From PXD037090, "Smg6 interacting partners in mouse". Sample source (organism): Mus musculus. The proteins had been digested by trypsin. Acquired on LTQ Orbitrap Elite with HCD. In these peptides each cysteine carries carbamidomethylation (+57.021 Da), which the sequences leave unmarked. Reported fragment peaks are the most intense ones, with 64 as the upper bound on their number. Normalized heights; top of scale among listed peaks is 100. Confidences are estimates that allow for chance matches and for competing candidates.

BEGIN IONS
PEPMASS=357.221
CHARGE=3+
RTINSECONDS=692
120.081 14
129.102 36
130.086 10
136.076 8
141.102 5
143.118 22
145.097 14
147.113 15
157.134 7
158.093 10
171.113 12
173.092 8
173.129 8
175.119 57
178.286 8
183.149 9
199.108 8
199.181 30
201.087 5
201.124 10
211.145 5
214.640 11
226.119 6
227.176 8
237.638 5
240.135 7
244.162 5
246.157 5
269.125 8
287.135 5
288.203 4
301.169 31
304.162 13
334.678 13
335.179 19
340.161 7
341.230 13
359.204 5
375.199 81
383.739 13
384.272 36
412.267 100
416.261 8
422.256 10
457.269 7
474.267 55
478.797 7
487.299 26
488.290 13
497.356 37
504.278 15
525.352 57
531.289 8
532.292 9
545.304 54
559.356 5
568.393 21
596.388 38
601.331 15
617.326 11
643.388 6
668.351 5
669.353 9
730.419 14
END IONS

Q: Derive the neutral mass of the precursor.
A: First m/z − 1.00728, then × 3: 1068.641 Da.

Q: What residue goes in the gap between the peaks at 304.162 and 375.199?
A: gap=71.037; residue=alanine (A); residue mass=71.037

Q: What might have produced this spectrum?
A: {"RLAAIAVAER": "99%"}

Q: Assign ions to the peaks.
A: 143.118 int AV-28 | 158.093 y1-17 | 171.113 int AV | 173.092 int AE-28 | 175.119 y1 | 201.087 int AE | 237.638 y4^2+ | 287.135 y2-17 | 304.162 y2 | 341.230 b3 | 375.199 y3 | 384.272 a4 | 412.267 b4 | 474.267 y4 | 497.356 a5 | 525.352 b5 | 545.304 y5 | 568.393 a6 | 596.388 b6

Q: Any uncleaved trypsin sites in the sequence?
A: 1; cleavage was missed after R1.

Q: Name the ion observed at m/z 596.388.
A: Identity of m/z 596.388: b6 - the first 6 residues (RLAAIA), charge 1+.

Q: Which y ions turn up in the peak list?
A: y1, y2, y3, y4 and y5.